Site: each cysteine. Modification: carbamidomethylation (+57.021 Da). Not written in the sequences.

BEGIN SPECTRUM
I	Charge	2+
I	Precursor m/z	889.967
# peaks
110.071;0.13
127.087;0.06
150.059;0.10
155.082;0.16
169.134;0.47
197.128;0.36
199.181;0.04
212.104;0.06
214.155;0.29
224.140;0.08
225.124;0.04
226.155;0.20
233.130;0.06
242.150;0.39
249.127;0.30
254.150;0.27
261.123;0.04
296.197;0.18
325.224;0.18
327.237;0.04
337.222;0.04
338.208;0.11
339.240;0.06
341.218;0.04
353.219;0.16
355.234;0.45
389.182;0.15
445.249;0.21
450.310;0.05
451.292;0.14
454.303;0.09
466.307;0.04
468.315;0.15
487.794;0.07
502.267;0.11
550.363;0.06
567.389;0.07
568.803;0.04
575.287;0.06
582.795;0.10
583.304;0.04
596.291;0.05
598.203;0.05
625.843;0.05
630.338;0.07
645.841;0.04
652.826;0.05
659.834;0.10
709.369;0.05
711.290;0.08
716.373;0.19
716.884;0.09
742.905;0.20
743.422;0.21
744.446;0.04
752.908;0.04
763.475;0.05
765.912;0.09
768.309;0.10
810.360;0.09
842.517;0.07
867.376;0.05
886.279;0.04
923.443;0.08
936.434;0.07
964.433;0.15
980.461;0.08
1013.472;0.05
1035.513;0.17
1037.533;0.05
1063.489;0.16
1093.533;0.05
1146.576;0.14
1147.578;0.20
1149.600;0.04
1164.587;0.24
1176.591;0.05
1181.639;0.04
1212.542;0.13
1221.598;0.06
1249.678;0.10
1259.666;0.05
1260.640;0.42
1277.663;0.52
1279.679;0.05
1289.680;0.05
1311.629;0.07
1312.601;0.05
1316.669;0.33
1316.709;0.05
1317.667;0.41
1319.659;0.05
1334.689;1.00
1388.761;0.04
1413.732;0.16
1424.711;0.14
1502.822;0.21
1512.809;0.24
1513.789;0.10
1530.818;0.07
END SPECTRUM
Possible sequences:
- QLILVGDHCQLGPVVM (confidence 0.99)
Monoisotopic mass: 1777.9219 Da | Matched intensity: 72% | Bonds covered: 11 of 15 | Protein match: Regulator of nonsense transcripts 1 (UPF1, Q92900) | Measured neutral mass: 1777.919 Da | Stretches of unproven order: Q1-L2, G6-C9
Peak labels:
1334.689	b12
1277.663	b11
169.134	int. PV-CO
355.234	b3
1260.640	b11-NH3
1317.667	b12-NH3
242.150	b2
197.128	int. PV
1316.669	b12-H2O
249.127	y2
214.155	a2
254.150	int. GPV
1512.809	b14-H2O
1164.587	b10
743.422	y7
1502.822	a14
445.249	y4
1147.578	b10-NH3
716.373	b13(2+)
296.197	int. PVV
353.219	int. GPVV
155.082	int. GP
1413.732	b13-H2O
468.315	b4
1424.711	y13
451.292	b4-NH3
1146.576	b10-H2O
1212.542	y11
110.071	imm H
338.208	b3-NH3
502.267	y5
150.059	y1
1513.789	b14-NH3
1249.678	a11
582.795	b10(2+)
765.912	b14(2+)
224.140	b2-H2O
630.338	b11-H2O(2+)
567.389	b5
1311.629	y12
1530.818	b14
550.363	b5-NH3
127.087	int. GP-CO
450.310	b4-H2O
1259.666	b11-H2O
337.222	b3-H2O
327.237	a3
225.124	b2-NH3

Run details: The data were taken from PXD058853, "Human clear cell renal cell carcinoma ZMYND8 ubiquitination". Organism: Homo sapiens. Conditions of this sample: strain: HEK293T; material: cell lysate immunoprecipitate; genotype: overexpression of tagged ZMYND8, ubiquitin and SPOP. Proteolytic enzyme: trypsin. The data come from LTQ Orbitrap Elite. Multiply charged fragments may be listed at their singly charged m/z, since the data were charge-deconvoluted.